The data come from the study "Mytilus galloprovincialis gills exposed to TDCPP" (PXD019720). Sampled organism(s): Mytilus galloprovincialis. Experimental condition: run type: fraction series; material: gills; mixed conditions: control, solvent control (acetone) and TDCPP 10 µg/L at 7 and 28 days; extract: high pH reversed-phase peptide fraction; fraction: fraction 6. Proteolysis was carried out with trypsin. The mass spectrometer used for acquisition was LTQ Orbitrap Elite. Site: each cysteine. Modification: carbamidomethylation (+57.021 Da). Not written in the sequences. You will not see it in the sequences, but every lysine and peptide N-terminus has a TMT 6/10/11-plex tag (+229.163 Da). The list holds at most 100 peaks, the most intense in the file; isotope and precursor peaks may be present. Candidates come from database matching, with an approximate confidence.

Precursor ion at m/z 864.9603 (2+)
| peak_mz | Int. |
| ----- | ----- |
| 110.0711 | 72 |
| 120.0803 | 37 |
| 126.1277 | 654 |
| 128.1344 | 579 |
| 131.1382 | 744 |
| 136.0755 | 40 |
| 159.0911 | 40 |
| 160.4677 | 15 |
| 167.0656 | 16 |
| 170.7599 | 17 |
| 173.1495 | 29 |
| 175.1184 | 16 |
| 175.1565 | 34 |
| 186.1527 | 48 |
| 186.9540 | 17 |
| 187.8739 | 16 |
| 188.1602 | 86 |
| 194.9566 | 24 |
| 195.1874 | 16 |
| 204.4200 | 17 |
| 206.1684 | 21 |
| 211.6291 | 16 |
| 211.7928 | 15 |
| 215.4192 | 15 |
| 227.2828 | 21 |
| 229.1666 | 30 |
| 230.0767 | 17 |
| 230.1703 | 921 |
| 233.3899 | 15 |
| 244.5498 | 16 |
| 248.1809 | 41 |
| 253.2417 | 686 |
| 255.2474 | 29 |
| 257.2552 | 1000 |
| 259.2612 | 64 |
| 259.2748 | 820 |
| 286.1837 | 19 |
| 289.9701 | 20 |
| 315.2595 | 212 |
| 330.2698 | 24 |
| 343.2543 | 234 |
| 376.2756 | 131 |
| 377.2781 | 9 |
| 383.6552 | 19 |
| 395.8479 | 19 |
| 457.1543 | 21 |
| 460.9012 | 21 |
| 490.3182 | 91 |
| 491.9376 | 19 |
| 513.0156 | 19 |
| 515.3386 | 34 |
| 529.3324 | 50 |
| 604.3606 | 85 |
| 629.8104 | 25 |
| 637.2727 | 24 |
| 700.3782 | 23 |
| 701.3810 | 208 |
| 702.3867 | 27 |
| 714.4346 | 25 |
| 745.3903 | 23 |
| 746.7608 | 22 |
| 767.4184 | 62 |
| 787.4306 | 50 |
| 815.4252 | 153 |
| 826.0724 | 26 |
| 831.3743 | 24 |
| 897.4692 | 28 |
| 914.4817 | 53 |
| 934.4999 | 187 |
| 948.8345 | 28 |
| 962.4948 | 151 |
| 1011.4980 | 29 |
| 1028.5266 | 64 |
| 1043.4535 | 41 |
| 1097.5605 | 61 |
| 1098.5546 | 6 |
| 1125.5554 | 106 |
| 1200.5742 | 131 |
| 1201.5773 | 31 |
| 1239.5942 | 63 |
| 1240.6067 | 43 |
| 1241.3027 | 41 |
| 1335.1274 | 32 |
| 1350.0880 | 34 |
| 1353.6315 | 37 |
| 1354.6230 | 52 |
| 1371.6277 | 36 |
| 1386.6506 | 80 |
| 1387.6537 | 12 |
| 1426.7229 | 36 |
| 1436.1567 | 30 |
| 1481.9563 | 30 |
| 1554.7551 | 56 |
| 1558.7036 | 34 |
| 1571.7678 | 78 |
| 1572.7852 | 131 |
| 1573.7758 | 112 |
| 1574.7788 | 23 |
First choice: LWGDNFYNNK (0.99)
Monoisotopic mass: 1727.9037 Da; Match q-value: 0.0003; Species: Mytilus galloprovincialis
Fragment assignments:
m/z 376.28: y1
m/z 490.32: y2
m/z 604.36: y3
m/z 767.42: y4
m/z 914.48: y5
m/z 1028.53: y6
m/z 1200.57: y8
m/z 1386.65: y9
m/z 343.25: b1
m/z 529.33: b2
m/z 701.38: b4
m/z 815.43: b5
m/z 962.49: b6
m/z 1125.56: b7
m/z 1239.59: b8
m/z 1353.63: b9
m/z 897.47: y5-NH3
m/z 1011.50: y6-NH3
m/z 315.26: a1
m/z 787.43: a5
m/z 934.50: a6
m/z 1097.56: a7
m/z 120.08: immonium F
m/z 136.08: immonium Y
m/z 159.09: immonium W
m/z 230.17: whole tag
m/z 126.13: tag reporter
m/z 128.13: tag reporter
m/z 131.14: tag reporter
m/z 377.28: y1 iso1
m/z 702.39: b4 iso1
m/z 1098.55: a7 iso1
m/z 1201.58: y8 iso1
m/z 1240.61: b8 iso1
m/z 1354.62: b9 iso1
m/z 1387.65: y9 iso1